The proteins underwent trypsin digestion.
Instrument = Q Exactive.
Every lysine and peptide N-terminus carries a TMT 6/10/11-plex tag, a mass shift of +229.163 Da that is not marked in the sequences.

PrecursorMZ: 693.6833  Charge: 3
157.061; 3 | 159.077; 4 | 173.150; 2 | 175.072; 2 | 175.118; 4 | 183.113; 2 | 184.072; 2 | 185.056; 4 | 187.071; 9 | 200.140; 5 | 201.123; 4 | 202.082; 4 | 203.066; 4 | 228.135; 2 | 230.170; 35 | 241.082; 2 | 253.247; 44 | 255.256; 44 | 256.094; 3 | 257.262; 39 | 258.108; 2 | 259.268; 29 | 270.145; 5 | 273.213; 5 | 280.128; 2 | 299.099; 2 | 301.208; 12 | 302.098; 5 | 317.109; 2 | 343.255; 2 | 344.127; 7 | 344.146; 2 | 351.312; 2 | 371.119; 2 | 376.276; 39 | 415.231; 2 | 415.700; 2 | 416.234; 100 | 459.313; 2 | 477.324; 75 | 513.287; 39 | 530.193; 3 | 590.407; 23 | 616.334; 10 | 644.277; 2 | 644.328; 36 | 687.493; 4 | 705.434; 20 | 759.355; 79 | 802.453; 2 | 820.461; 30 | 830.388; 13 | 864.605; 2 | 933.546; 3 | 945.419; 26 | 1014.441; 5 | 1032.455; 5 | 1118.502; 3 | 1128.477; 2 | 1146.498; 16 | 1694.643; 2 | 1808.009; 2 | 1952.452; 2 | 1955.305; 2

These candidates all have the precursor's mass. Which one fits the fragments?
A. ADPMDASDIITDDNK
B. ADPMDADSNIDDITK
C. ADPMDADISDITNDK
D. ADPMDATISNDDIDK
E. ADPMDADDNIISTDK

B, ADPMDADSNIDDITK. Matched b and y ions by option: 8 for A, 15 for B, 8 for C, 7 for D and 8 for E.

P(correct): 0.99
Assigned peaks:
416.23  b2
759.36  b5
477.32  y2
376.28  y1
513.29  b3
644.33  b4
230.17  cleaved tag
820.46  y5
945.42  b7
590.41  y3
705.43  y4
1146.50  b9
830.39  b6
301.21  b1
616.33  a4
187.07  internal DA
344.13  internal DPM
1032.46  b8
1014.44  b8-H2O
273.21  a1
200.14  internal NI-CO
302.10  internal DAD
159.08  internal DA-CO
203.07  internal DS
202.08  internal SN
185.06  internal DS-H2O
933.55  y6
530.19  internal PMDAD
1118.50  a9
1128.48  b9-H2O
802.45  y5-H2O
299.10  internal DSN-H2O
175.07  internal DS-CO
344.15  internal IDD
317.11  internal DSN
228.14  internal NI
459.31  y2-H2O
184.07  internal SN-H2O